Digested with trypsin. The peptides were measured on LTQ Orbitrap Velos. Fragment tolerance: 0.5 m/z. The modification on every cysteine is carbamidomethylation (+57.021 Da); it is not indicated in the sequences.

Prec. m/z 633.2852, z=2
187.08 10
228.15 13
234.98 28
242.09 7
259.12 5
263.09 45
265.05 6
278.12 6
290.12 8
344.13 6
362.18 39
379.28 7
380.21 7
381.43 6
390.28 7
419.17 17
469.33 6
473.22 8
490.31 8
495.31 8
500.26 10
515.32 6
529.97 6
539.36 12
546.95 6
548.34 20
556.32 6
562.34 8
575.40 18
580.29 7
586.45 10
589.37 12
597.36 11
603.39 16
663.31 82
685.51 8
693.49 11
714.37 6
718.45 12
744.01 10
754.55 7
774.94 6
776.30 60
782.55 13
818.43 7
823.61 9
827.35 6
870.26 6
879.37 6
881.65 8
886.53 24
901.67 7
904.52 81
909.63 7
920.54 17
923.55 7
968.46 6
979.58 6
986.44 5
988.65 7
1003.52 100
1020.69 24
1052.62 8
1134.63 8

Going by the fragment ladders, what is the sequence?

The precursor at m/z 633.2852, charge 2+, has a neutral mass of 1264.556 Da.

y series, read from the C-terminus, starting from water plus a proton (19.018):
y2 290.12: +271.10 = a gap that could be D + R
y3 419.17: +129.05 = E
y4 548.34: +129.17 = E
y5 663.31: +114.97 = D
y6 776.30: +112.99 = L/I
y7 904.52: +128.22 = K/Q
y8 1003.52: +99.00 = V
y9 1134.63: +131.11 = M
Gap between the last y ion and the whole peptide (MH+): 130.93 = M

b ladder from the N-terminus, baseline proton = 1.007:
b2 263.09: +262.08 = a gap that could be D + F, or D + M(+15.99), or M + M, or V + Y
b3 362.18: +99.09 = V
b4 490.31: +128.13 = K/Q
b5 603.39: +113.08 = L/I
b6 718.45: +115.06 = D

Reading, N- to C-terminus: MMV(K/Q)LDEE{271.10} (unresolved stretches are given as masses). L = Leu or Ile.

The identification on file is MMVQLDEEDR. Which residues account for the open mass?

- DR: calculated 271.128, observed 271.10
The peptide's calculated mass is 1264.543 Da.

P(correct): 99%
Ions assigned: 290.12 [y2 +DR], 419.17 [y3 +E], 548.34 [y4 +E], 663.31 [y5 +D], 776.30 [y6 +L], 904.52 [y7 +Q], 1003.52 [y8 +V], 1134.63 [y9 +M], 263.09 [b2 +MM], 362.18 [b3 +V], 490.31 [b4 +Q], 603.39 [b5 +L], 718.45 [b6 +D], 886.53 [y7-H2O], 986.44 [y8-NH3], 344.13 [b3-H2O], 473.22 [b4-NH3]